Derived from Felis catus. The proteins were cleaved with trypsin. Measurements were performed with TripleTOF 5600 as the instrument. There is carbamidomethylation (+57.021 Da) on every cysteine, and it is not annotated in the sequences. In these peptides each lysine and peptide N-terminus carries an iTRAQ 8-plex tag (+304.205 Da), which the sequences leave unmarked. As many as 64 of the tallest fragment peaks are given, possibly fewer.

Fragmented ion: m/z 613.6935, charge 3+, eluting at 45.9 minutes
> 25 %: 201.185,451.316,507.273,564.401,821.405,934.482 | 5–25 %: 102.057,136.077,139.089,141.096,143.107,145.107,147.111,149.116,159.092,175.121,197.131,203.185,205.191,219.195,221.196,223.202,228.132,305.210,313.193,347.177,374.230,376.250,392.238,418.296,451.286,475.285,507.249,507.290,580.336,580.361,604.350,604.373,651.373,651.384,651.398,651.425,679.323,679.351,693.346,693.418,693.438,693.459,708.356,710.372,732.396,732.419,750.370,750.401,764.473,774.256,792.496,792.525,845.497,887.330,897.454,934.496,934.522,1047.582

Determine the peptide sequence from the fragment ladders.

A neutral mass of 1838.059 Da follows from the precursor at m/z 613.6935 with charge 3+.

The y-ion series, read from the C-terminus, with a start of 19.018 (water plus a proton):
y1 451.316: +432.298 = K(+304.21)
y2 564.401: +113.085 = L/I
y3 693.438: +129.037 = E
y4 792.525: +99.087 = V
Whole peptide (MH+) minus the last y ion: 1046.54 = a gap, not read here

b ladder as read from the N-terminus, with a proton (1.007) as the base:
b1 392.238: +391.231 = S with the terminal +304.21
b2 507.273: +115.035 = D
b3 693.346: +186.073 = W
b4 821.405: +128.059 = Q
b5 934.496: +113.091 = L/I
b6 1047.582: +113.086 = L/I

It matches SDWQLIVELK, which is 1838.076 Da by calculation. Caveat: nothing in these steps tells L from I.

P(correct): 0.99
Peak labels:
451.32,y1 +K
564.40,y2 +L
693.44,y3 +E
792.53,y4 +V
392.24,b1 +S
507.27,b2 +D
693.35,b3 +W
821.41,b4 +Q
934.50,b5 +L
1047.58,b6 +I
159.09,Imm-W
305.21,whole tag